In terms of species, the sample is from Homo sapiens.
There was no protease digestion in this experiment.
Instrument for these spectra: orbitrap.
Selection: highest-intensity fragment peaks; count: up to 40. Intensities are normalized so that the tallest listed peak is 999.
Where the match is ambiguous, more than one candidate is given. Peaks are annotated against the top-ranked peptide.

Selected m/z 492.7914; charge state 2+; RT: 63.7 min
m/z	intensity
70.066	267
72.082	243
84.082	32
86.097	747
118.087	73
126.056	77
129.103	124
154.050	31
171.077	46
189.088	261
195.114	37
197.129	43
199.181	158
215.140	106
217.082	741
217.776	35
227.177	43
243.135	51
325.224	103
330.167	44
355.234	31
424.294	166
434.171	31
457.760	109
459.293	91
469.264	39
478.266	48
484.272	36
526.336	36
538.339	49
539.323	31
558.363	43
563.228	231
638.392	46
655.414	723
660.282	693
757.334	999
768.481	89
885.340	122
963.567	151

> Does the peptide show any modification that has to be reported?
No, none to report.

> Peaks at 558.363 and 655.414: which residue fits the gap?
The gap amounts to 97.051; the matching residue is proline (P) at residue mass 97.053.

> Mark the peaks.
imm(L/I) at 86.097, b2 at 217.082, y6 at 655.414, imm(P) at 70.066, a2 at 189.088, imm(V) at 72.082, int PVKV at 424.294, int EL-CO at 215.140, int PVK at 325.224, y4 at 459.293, y1 at 118.087, int EL at 243.135, int PVKVN at 538.339, y6-NH3 at 638.392, b3 at 330.167, y5 at 558.363, int PV at 197.129, imm(K-NH3) at 84.082

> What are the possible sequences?
#1 SELPVKVNV: confident